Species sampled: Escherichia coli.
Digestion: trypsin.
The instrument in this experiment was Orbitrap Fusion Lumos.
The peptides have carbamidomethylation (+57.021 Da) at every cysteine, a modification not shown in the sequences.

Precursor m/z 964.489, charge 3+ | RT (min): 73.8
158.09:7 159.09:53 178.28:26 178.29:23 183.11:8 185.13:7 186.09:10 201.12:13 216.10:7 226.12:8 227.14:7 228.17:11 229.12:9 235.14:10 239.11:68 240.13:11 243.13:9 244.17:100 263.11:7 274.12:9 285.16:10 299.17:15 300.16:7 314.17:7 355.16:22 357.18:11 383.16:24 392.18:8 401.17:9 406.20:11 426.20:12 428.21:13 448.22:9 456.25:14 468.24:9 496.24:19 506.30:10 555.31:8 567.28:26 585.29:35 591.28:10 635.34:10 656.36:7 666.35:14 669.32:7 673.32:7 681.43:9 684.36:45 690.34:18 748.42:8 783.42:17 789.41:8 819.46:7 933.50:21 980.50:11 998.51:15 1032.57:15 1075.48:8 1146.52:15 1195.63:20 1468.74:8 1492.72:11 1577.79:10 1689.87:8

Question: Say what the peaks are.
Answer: 244.17 (y2); 159.09 (imm W); 684.36 (b7); 585.29 (b6); 567.28 (b6-H2O); 383.16 (b4-H2O); 355.16 (int. PAGE); 933.50 (y8); 1195.63 (y10); 496.24 (b5-H2O); 783.42 (b8); 998.51 (b10); 1032.57 (y9); 299.17 (int. NAI); 666.35 (b7-H2O); 428.21 (int. NAIE); 201.12 (a2); 426.20 (int. PAGEA); 357.18 (int. GDLA); 980.50 (b10-H2O); 228.17 (int. VK); 406.20 (int. IEY); 1492.72 (b16-H2O); 506.30 (y4); 285.16 (int. VNA); 635.34 (y5); 186.09 (int. NA); 448.22 (int. YVNA); 243.13 (int. IE); 229.12 (b2); 401.17 (b4); 274.12 (int. SW); 226.12 (int. PAG); 1468.74 (y12); 392.18 (int. EYV); 748.42 (y6); 216.10 (int. NT); 227.14 (y2-NH3); 158.09 (int. NA-CO); 185.13 (int. LA); 819.46 (y7); 314.17 (int. AIE); 656.36 (a7); 300.16 (int. DLA)

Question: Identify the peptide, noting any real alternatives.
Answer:
#1 EVGDLAVVNTPAGEASWYVNAIEYVKP	99%